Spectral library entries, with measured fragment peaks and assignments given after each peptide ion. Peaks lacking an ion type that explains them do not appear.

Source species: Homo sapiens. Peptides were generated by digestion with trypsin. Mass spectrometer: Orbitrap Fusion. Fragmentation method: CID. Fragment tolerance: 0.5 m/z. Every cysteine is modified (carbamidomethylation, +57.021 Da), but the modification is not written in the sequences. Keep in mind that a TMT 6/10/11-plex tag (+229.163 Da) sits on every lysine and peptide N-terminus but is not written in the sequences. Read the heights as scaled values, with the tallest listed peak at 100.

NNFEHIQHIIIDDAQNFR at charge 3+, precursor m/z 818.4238
436.29	26	y3 or b5(2+)
492.79	14	b6(2+) or b10(3+)
557.04	47	b7(2+)
603.32	18	y10(2+)
625.46	100	b8(2+)
635.35	35	y5
671.49	15	y11(2+)
682.01	79	b9(2+)
726.45	19	y12-H2O(2+)
738.52	54	b10(2+)
750.26	24	y6
791.81	32	y13(2+)
795.17	25	b11(2+)
852.49	18	b12(2+)
865.43	26	y7
871.30	23	b5
910.41	19	b13(2+)
978.19	43	y8
979.39	15	y8 iso1
984.41	32	b6
1091.23	92	y9
1092.35	32	y9 iso1
1112.27	29	b7
1204.32	28	y10
1205.31	13	y10 iso1
1341.50	12	y11
Chance of being right: 0.99

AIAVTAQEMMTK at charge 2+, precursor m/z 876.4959
301.29	20	b1
376.33	20	y1
414.39	30	b2
477.32	18	y2
485.36	55	b3
584.42	46	b4
608.34	17	y3
685.38	28	b5
738.38	17	b6-H2O
739.52	40	y4
756.39	18	b6
996.27	32	y6
1013.53	36	b8
1067.21	40	y7
1144.33	18	b9
1168.48	100	y8
1267.39	33	y9
1338.46	46	y10
1339.43	14	y10 iso1
1376.53	12	b11
1451.78	24	y11
Chance of being right: 0.99

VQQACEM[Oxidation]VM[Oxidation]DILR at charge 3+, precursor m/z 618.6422
288.18	27	y2
455.40	22	y7(2+)
457.16	19	b2
473.26	26	b6(2+)
516.28	33	y4
519.88	20	y8(2+)
546.96	100	b7(2+)
585.30	45	b3
596.34	34	b8(2+)
600.01	59	y9(2+)
635.12	82	y10(2+)
656.32	82	b4
663.26	74	y5
669.61	18	b9(2+)
699.69	24	y11(2+)
727.38	65	b10(2+)
762.40	38	y6
783.60	32	b11(2+)
816.21	29	b5
840.43	67	b12(2+)
Chance of being right: 0.99

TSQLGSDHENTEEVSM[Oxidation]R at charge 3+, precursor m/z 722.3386
649.64	31	b10(2+)
659.17	29	b4
764.86	29	b12(2+)
766.08	32	y6
803.29	26	b6
867.16	22	y7
918.27	100	b7
919.30	45	b7 iso1
Chance of being right: 0.99